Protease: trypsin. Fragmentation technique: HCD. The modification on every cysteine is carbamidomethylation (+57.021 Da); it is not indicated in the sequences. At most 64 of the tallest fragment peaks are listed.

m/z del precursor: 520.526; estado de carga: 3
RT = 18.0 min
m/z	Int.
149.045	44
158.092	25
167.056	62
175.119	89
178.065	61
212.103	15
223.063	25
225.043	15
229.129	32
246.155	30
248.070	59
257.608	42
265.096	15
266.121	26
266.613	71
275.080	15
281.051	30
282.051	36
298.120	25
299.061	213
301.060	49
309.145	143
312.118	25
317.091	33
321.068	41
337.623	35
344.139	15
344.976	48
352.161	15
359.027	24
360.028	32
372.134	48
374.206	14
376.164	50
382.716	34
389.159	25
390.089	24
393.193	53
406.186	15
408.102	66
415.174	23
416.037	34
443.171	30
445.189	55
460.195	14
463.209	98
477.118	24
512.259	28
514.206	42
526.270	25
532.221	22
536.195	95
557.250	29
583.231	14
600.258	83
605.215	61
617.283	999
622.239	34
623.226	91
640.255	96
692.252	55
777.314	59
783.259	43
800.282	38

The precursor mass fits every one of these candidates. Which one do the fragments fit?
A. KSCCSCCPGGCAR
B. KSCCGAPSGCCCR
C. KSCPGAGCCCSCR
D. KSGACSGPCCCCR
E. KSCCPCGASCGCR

The answer is A.

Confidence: firm
Matched peaks: y(6) at 617.28 | y(6)++ at 309.15 | y(4) at 463.21 | b(4) at 536.20 | b(5) at 623.23 | y(1) at 175.12 | y(6)-NH3 at 600.26 | int. SCC at 408.10 | b(5)-H2O at 605.22 | y(7) at 777.31 | int. SC at 248.07 | b(3) at 376.16 | int. CPGG at 372.13 | b(6) at 783.26 | int. CC at 321.07 | y(2)-NH3 at 229.13 | y(2) at 246.16 | int. PGGCA at 443.17 | y(7)++ at 389.16 | b(5)++ at 312.12 | y(1)-NH3 at 158.09 | int. SCC-H2O at 390.09 | y(3) at 406.19 | int. PGG at 212.10 | int. GGC at 275.08